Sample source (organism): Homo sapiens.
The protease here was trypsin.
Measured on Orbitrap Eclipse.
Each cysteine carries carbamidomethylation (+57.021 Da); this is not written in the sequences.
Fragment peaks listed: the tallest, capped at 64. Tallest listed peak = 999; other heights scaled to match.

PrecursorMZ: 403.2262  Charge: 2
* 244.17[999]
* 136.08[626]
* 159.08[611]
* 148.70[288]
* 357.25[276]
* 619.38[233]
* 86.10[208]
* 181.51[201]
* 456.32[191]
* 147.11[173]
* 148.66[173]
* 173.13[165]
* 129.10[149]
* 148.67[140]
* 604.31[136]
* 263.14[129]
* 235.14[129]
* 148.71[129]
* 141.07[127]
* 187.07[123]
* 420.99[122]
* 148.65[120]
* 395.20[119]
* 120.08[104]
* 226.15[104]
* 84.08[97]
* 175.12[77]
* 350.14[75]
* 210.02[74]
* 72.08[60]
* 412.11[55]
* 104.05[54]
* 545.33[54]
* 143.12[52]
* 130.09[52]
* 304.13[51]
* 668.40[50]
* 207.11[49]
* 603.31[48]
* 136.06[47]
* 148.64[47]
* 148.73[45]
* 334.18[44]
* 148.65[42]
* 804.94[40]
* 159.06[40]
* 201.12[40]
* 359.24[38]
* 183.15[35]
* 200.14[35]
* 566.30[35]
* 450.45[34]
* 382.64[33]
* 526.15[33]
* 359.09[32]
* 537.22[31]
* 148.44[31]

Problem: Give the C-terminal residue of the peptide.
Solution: Lysine [K].

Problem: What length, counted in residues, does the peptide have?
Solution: Peptide length = 7 residues.

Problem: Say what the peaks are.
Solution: 147.11 -> y1 +K, 244.17 -> y2 +P, 357.25 -> y3 +L, 456.32 -> y4 +V, 619.38 -> y5 +Y, 187.07 -> b2 +DA, 350.14 -> b3 +Y, 129.10 -> y1-H2O, 130.09 -> y1-NH3, 226.15 -> y2-H2O, 159.08 -> a2, 235.14 -> int YV-CO, 263.14 -> int YV, 334.18 -> int AYV, 72.08 -> V immonium, 84.08 -> K-NH3 immonium, 86.10 -> L/I immonium, 136.08 -> Y immonium

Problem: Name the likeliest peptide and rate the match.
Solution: DAYVLPK
Posterior probability: 0.98
Other possibilities: none in contention

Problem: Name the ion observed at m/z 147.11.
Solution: The annotation at m/z 147.11 is y1, which stands for the last residue (K), charge 1+.

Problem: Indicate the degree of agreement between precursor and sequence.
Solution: The calculated value is m/z 403.2264, and the resulting error is -0.4 ppm.